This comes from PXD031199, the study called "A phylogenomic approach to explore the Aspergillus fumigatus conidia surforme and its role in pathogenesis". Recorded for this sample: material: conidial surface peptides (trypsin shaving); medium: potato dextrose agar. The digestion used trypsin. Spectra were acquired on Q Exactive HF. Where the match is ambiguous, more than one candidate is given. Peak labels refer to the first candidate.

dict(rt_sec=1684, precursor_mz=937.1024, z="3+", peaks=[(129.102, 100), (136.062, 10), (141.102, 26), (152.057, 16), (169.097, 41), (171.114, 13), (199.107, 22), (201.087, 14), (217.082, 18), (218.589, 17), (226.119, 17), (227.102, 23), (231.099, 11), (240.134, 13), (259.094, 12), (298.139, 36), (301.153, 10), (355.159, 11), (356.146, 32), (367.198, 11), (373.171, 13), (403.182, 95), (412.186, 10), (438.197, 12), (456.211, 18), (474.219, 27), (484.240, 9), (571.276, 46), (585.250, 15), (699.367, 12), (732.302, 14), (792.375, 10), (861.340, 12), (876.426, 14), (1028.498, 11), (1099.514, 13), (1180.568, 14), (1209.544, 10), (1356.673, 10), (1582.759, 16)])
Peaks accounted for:
y4+: 403.182
y6+ +PA: 571.276
y7+ +K: 699.367
y10+ +EEA: 1028.498
y11+ +A: 1099.514
y13+ +EK: 1356.673
y15+ +PE: 1582.759
b3+ +EDK: 373.171
b4+ +T: 474.219
b6+ +EE: 732.302
b7+ +E: 861.340
b3-H2O+: 355.159
b3-NH3+: 356.146
b4-H2O+: 456.211
b5-H2O+: 585.250
b11-H2O+: 1209.544
a2+: 217.082
int. PA-CO: 141.102
int. PA: 169.097
int. PT-CO: 171.114
int. PT: 199.107
int. AE: 201.087
int. EP: 227.102
int. TE: 231.099
int. APA: 240.134
int. EE: 259.094
int. APE: 298.139
int. PTPA: 367.198
int. PEEK: 484.240
Interpretation: EDKTEEEPTPAPEEKAEEAKPAPAES [probable, 90%]
Mods: none; Formula: C118H185N29O50; Calculated monoisotopic mass: 2808.2825 Da; Error: +1.0 ppm; Explained intensity: 72%; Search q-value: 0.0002; Observed mass: 2808.285 Da; Stretches of unproven order: E1-K3, P8-A11, P12-E13, E14-K15, E17-A19, P21-A22, P23-S26